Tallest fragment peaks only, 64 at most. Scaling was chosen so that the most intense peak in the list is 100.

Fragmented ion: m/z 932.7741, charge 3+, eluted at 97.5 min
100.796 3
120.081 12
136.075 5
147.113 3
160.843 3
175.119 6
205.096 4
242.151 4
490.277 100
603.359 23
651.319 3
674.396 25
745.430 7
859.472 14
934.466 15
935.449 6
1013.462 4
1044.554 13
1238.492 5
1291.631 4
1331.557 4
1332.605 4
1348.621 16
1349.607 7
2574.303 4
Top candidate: FDFMGTC[Carbamidomethyl]TYLLVGSC[Carbamidomethyl]GQNAALPAFR [0.90]
Modified residues: carbamidomethylation on C7 and carbamidomethylation on C15; Precursor error: +4.8 ppm; Backbone bonds with an ion: 10 of 24; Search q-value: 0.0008; Measured neutral mass: 2795.300 Da
Assigned peaks:
| m/z | ion |
|---|---|
| 120.081 | imm(F) |
| 136.075 | imm(Y) |
| 175.119 | y1 |
| 490.277 | y4 |
| 603.359 | y5 |
| 674.396 | y6 |
| 745.430 | y7 |
| 859.472 | y8 |
| 1044.554 | y10 |
| 1291.631 | y12 |
| 1331.557 | b11-H2O |
| 1348.621 | y13 |
| 1349.607 | b11 |

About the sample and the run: The sample analysed here came from Homo sapiens. Global proteomics of tracheal aspirate and plasma from intubated extremely premature infants with lung injury, to find the composition and origin of lung fluid proteins and candidate biomarkers of later respiratory outcome. This deposit contains tracheal aspirate and plasma runs from different infants. Conditions of this sample: material: tracheal aspirate; clinical group: intubated premature infant with lung injury. The sample was digested using trypsin. Acquisition: HCD on Q Exactive.